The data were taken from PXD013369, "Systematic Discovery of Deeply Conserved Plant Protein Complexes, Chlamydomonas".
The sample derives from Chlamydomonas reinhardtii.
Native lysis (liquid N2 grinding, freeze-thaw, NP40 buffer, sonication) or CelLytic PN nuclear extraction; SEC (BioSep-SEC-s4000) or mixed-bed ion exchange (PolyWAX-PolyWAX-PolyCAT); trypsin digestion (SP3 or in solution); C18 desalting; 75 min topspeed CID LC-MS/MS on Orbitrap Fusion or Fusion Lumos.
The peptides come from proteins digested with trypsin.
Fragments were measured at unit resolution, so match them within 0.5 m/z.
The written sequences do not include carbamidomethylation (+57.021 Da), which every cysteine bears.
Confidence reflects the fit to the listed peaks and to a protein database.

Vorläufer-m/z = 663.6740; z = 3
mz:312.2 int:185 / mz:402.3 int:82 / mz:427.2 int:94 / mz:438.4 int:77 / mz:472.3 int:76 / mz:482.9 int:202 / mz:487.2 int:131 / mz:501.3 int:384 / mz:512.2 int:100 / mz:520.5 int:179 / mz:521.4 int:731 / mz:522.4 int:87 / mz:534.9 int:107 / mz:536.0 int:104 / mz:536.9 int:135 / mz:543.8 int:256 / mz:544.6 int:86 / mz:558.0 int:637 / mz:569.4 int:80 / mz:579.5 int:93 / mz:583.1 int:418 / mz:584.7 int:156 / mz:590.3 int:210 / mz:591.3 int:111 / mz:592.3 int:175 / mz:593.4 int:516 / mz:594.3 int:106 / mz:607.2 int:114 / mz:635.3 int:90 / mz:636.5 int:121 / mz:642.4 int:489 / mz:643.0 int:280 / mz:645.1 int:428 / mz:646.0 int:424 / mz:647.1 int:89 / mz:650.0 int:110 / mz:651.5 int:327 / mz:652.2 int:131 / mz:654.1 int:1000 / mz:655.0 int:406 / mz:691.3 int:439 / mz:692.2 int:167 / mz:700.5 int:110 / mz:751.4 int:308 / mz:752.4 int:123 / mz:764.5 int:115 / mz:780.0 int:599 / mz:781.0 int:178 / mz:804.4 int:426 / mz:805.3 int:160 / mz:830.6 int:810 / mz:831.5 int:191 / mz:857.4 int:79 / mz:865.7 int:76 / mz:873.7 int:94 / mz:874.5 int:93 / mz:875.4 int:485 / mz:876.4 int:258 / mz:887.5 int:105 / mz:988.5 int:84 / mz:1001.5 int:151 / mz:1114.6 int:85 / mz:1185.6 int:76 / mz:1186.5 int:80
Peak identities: [(312.2, "y2"), (427.2, "y3"), (590.3, "y4"), (691.3, "y5"), (804.4, "y6"), (875.4, "y7"), (438.4, "y7++"), (988.5, "y8"), (583.1, "y14+++"), (512.2, "b4"), (887.5, "b7"), (1001.5, "b8"), (501.3, "b8++"), (1114.6, "b9"), (558.0, "b9++"), (1185.6, "b10"), (593.4, "b10++"), (650.0, "b11++"), (700.5, "b12++"), (857.4, "y7-H2O"), (830.6, "b14-H2O++"), (692.2, "y5 isotope"), (805.3, "y6 isotope"), (876.4, "y7 isotope")]
Plausible peptides:
  IEIRPM(ox)MNIALTYDHR, 50%
  IEIRPMM(ox)NIALTYDHR, 50%
These differ only in where the modification sits.
Protein match: dihydrolipoyllysine-residue succinyltransferase (CHLRE_07g343700v5, A8ITS8); Residues: 407-422; Organism: Chlamydomonas reinhardtii